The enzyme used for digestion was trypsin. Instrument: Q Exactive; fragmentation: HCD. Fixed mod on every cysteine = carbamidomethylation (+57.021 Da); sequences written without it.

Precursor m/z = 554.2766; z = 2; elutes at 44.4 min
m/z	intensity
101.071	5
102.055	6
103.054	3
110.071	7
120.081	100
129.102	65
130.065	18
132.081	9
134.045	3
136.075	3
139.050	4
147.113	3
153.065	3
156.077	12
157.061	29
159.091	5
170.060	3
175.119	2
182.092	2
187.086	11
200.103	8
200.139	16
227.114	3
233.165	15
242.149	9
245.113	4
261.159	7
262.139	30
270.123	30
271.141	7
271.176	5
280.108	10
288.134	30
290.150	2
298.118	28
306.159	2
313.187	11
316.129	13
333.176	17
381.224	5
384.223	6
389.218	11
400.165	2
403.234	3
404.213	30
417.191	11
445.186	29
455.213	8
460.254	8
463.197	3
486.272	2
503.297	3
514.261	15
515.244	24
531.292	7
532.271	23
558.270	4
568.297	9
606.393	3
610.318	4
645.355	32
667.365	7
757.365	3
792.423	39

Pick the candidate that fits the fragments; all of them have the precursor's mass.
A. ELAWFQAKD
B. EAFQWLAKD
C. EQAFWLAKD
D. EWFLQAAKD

Choose D, EWFLQAAKD.

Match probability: 0.99
Explained peaks:
* 101.071 = imm. Q
* 102.055 = a1
* 120.081 = imm. F
* 134.045 = y1
* 159.091 = imm. W
* 200.103 = internal QA
* 200.139 = internal AK
* 233.165 = internal FL-28
* 242.149 = internal LQ
* 245.113 = y2-17
* 261.159 = internal FL
* 262.139 = y2
* 271.141 = internal QAA
* 271.176 = internal AAK
* 288.134 = a2
* 298.118 = b2-18
* 313.187 = internal LQA
* 316.129 = b2
* 333.176 = y3
* 384.223 = internal LQAA
* 389.218 = internal FLQ
* 404.213 = y4
* 445.186 = b3-18
* 460.254 = internal FLQA
* 463.197 = b3
* 514.261 = y5-18
* 515.244 = y5-17
* 532.271 = y5
* 558.270 = b4-18
* 645.355 = y6
* 757.365 = b6-18
* 792.423 = y7